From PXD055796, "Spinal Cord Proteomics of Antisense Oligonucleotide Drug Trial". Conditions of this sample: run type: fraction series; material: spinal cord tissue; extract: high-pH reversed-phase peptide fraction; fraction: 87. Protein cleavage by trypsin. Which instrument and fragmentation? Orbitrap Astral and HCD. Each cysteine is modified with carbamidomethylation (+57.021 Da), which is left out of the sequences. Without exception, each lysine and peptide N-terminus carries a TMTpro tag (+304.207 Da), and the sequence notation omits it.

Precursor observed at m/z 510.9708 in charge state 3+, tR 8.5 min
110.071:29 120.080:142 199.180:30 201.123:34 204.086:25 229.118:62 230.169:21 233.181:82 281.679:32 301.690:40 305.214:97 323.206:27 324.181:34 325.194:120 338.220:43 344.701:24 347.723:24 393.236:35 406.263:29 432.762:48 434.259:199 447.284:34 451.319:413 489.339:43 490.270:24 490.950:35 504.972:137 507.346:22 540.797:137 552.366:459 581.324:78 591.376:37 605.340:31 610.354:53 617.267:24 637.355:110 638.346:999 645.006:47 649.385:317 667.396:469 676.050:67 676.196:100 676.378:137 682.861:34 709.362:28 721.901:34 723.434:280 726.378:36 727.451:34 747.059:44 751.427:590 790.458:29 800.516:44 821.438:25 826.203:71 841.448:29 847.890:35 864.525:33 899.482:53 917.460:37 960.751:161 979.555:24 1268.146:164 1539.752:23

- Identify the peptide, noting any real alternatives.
  #1 EFGLIDTK, very strong, 99%

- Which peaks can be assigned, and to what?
  - 451.32: y1
- 552.37: y2
- 667.40: y3
- 447.28: y5^2
- 434.26: b1
- 581.32: b2
- 638.35: b3
- 751.43: b4
- 864.53: b5
- 979.56: b6
- 649.39: y3-H2O
- 325.19: y3-H2O^2
- 406.26: a1
- 610.35: a3
- 723.43: a4
- 504.97: precursor-H2O^3
- 201.12: int(ID-CO)
- 229.12: int(ID)
- 120.08: immonium F
- 305.21: cleaved tag

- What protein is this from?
  MOB kinase activator 3A (MOB3A, Q96BX8), residues 196 to 203.